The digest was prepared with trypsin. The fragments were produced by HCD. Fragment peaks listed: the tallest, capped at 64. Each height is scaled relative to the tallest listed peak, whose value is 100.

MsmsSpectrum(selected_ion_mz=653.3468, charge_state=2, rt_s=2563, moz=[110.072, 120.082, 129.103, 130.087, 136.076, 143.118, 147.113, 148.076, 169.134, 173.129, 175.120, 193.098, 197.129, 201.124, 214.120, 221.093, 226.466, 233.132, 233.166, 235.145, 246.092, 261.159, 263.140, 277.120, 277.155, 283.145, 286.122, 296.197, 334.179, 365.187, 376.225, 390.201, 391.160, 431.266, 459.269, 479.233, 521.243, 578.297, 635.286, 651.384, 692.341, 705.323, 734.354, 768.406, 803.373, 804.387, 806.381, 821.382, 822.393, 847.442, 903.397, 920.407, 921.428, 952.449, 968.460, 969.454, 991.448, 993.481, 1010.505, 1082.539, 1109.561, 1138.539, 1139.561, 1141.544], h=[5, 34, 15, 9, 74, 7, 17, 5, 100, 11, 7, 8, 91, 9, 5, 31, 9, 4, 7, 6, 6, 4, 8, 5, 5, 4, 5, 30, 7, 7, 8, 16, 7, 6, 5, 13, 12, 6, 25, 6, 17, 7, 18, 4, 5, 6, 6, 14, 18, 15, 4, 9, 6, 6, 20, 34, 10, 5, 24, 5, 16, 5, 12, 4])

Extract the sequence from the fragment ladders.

Given a precursor m/z of 653.3468 and a charge of 2+, the neutral mass equals 1304.679 Da.

y ladder as read from the C-terminus, with water plus a proton (19.018) as the base:
y1 147.113: +128.095 = K
y3 390.201: +243.088 = possibly D + Q, or E + N, or G + W (order not shown)
y4 521.243: +131.042 = M
y5 635.286: +114.043 = N
y6 734.354: +99.068 = V
y7 847.442: +113.088 = L/I
y8 1010.505: +163.063 = Y
y9 1109.561: +99.056 = V
Gap between the last y ion and the whole peptide (MH+): 196.13 = possibly P + V (order not shown)

b series (read from the N-terminus; start 1.007, a proton):
b2 197.129: +196.122 = possibly P + V (order not shown)
b3 296.197: +99.068 = V
b4 459.269: +163.072 = Y

So far the sequence reads [gap 196.122]VYLVNM[gap 243.088]K, with masses in place of the unread parts. I and L are not distinguished.

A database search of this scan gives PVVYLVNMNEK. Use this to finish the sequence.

PV weighs 196.121, for the gap of 196.122.
NE weighs 243.086, for the gap of 243.088.
Calculated mass 1304.680 Da; observed 1304.679 Da.

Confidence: 99%
Ion assignments: 129.103 -> y1-H2O, 130.087 -> y1-NH3, 136.076 -> imm(Y), 147.113 -> y1, 169.134 -> a2, 197.129 -> b2, 214.120 -> internal VN, 235.145 -> internal VY-CO, 246.092 -> internal NM, 263.140 -> internal VY, 277.155 -> internal YL, 296.197 -> b3, 376.225 -> internal VYL, 390.201 -> y3, 431.266 -> a4, 459.269 -> b4, 521.243 -> y4, 635.286 -> y5, 734.354 -> y6, 847.442 -> y7, 993.481 -> y8-NH3, 1010.505 -> y8, 1109.561 -> y9